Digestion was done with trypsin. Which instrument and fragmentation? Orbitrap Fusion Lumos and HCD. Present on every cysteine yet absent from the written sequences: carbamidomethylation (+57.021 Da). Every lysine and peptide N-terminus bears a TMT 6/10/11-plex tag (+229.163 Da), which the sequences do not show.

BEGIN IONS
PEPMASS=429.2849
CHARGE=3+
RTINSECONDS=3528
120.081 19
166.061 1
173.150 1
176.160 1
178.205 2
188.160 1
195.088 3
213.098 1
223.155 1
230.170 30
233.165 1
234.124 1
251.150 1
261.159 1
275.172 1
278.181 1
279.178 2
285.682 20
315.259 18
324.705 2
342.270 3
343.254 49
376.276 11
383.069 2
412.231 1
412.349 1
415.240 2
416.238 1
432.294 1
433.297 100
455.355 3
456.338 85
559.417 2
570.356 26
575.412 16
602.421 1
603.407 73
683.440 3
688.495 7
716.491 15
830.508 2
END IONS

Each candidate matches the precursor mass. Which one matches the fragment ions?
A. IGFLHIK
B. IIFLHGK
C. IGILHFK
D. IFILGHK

B, which is IIFLHGK. b and y ions matched: 2 for A, 10 for B, 2 for C and 7 for D.

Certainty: secure
Fragment ions: 376.276 -> y1, 433.297 -> y2, 570.356 -> y3, 285.682 -> y3++, 683.440 -> y4, 830.508 -> y5, 343.254 -> b1, 456.338 -> b2, 603.407 -> b3, 716.491 -> b4, 315.259 -> a1, 575.412 -> a3, 688.495 -> a4, 195.088 -> internal HG, 223.155 -> internal LH-CO, 233.165 -> internal IF-CO, 251.150 -> internal LH, 261.159 -> internal IF, 120.081 -> immonium F, 230.170 -> cleaved tag